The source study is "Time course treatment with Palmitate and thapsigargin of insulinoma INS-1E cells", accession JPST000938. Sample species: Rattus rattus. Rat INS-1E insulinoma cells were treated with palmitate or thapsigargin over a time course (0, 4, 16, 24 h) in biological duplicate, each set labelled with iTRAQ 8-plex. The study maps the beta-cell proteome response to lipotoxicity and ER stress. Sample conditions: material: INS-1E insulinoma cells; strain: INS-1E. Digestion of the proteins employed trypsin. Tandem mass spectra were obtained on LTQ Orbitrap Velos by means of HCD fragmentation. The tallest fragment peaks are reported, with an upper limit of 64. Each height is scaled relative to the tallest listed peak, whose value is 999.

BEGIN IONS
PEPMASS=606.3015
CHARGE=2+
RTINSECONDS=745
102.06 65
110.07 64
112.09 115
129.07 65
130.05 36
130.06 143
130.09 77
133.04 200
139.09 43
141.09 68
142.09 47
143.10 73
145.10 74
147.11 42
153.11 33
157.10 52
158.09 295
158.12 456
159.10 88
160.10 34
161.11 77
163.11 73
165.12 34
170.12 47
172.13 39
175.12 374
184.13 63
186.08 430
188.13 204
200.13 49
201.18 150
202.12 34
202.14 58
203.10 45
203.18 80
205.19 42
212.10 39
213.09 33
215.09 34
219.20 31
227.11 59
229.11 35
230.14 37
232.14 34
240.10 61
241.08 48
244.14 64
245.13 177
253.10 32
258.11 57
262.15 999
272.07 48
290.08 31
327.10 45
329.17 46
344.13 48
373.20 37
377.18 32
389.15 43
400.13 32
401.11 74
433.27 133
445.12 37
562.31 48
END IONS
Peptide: [+304.2054]-QEC[+57.0215]LDSR (90%) / [+304.2054]-QSSMPDSR (10%)
Molecular formula: C41[13C]7H82N15[15N]O18S; Matched intensity: 41%; Bond coverage: 5 of 6; Protein match: Proteasome subunit alpha type-1 (Psma1, P18420); Position in protein: 90-96; Measured neutral mass: 1210.588 Da; Order not shown by the fragments: C3-L4
Assigned peaks, taking the likeliest candidate:
175.12: y1
262.15: y2
377.18: y3
433.27: b1
562.31: b2
158.09: y1-NH3
244.14: y2-H2O
245.13: y2-NH3
389.15: int. C[+57.0215]LD
102.06: imm(E)
112.09: imm(R-NH3)
133.04: imm(C(cam))